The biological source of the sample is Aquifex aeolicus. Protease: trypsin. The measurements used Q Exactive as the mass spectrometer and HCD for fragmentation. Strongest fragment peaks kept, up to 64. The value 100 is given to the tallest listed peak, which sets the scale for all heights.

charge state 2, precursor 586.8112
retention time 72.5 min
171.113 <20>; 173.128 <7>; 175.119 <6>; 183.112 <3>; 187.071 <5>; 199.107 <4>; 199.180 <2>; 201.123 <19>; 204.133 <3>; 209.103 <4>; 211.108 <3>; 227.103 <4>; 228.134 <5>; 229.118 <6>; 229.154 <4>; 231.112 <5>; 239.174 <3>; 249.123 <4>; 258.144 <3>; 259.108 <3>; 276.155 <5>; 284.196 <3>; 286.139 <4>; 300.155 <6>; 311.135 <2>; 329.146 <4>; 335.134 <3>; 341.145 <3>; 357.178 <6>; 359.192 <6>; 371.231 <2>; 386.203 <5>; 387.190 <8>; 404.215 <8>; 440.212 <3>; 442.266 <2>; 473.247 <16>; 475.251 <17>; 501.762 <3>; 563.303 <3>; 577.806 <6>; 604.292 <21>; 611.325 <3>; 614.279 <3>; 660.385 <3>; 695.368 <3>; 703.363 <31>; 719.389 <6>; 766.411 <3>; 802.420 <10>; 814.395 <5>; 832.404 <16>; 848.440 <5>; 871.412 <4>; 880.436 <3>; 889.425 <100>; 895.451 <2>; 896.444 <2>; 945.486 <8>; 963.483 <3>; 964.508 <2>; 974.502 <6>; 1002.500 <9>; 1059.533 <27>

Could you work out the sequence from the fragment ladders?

Precursor neutral mass is 1171.608 Da (m/z 586.8112, charge state 2+).

y-ion series, C-terminus onward, starting at 19.018 (water plus a proton):
y2 276.155: +257.137 = a gap that could be E + K, or R + T
y3 404.215: +128.060 = Q
y4 475.251: +71.036 = A
y5 604.292: +129.041 = E
y6 703.363: +99.071 = V
y7 832.404: +129.041 = E
y8 889.425: +57.021 = G
y9 1002.500: +113.075 = L/I
y10 1059.533: +57.033 = G
From the final y ion to the whole peptide (MH+): 113.08 = L/I

b ions: N-terminus first, starting mass one proton (1.007):
b2 171.113: +170.106 = a gap that could be A + V, or G + L/I
b3 284.196: +113.083 = L/I

Putting the steps together: LGLGEVEAQ<257.137>. This is not a full sequence. Leu and Ile weigh the same, so both are written L.

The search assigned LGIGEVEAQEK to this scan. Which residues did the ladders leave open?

257.137 Da is EK, whose residues add up to 257.138.
Calculated mass 1171.608 Da; observed 1171.608 Da.

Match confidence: 0.99
Labelled peaks: {"889.425": "y8", "703.363": "y6", "1059.533": "y10", "604.292": "y5", "171.113": "b2", "201.123": "int(EV-CO)", "475.251": "y4", "832.404": "y7", "1002.500": "y9", "404.215": "y3", "387.190": "y3-NH3", "300.155": "int(IGE)", "357.178": "int(GIGE)", "577.806": "precursor-H2O²⁺", "229.118": "int(EV)", "228.134": "int(GIG)", "386.203": "y3-H2O", "187.071": "int(GE)", "276.155": "y2", "814.395": "y7-H2O", "871.412": "y8-H2O", "329.146": "int(EAQ)", "286.139": "int(GEV)", "258.144": "y2-H2O", "501.762": "y9²⁺", "284.196": "b3", "880.436": "b9-NH3", "211.108": "int(EV-H2O)", "311.135": "int(EAQ-H2O)"}